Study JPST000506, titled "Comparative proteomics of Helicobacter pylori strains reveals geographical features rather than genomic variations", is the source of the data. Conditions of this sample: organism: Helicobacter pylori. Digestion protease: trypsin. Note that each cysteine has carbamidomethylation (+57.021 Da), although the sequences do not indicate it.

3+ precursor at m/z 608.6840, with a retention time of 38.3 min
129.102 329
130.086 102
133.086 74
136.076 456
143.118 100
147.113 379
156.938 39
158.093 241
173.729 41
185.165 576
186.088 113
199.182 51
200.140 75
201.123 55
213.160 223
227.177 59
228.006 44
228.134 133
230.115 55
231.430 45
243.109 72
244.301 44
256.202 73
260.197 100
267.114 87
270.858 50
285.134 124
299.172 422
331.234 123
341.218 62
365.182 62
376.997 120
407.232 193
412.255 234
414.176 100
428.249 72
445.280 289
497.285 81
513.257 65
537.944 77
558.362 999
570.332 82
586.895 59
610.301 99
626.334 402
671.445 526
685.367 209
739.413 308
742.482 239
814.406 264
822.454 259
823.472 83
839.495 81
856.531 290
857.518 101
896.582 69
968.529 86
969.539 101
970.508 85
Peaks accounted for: y1 at 147.113 | y2 at 260.197 | y3 at 331.234 | y4 at 445.280 | y5 at 558.362 | y6 at 671.445 | y7 at 742.482 | y8 at 856.531 | b2 at 213.160 | b4 at 497.285 | b5 at 626.334 | b6 at 739.413 | b8 at 968.529 | y1-H2O at 129.102 | y1-NH3 at 130.086 | y4-NH3 at 428.249 | y8-NH3 at 839.495 | b7-H2O at 822.454 | a2 at 185.165 | int(NA-CO) at 158.093 | int(NA) at 186.088 | int(IL-CO) at 199.182 | int(LN-CO) at 200.140 | int(IL) at 227.177 | int(LN) at 228.134 | int(TQ) at 230.115 | int(QN) at 243.109 | int(FH) at 285.134 | int(NAI) at 299.172 | int(ILN) at 341.218 | int(NAIL) at 412.255 | int(FHE) at 414.176 | b8 M+1 at 969.539
Leading candidate: IVFHEITQNAILNALK - 0.99
Modifications: none
Elemental formula: C84H138N22O23
Bond coverage: 12 of 15
From protein: DNA topoisomerase 1 (topA, P55991)
Species: Helicobacter pylori
Measured neutral mass: 1823.030 Da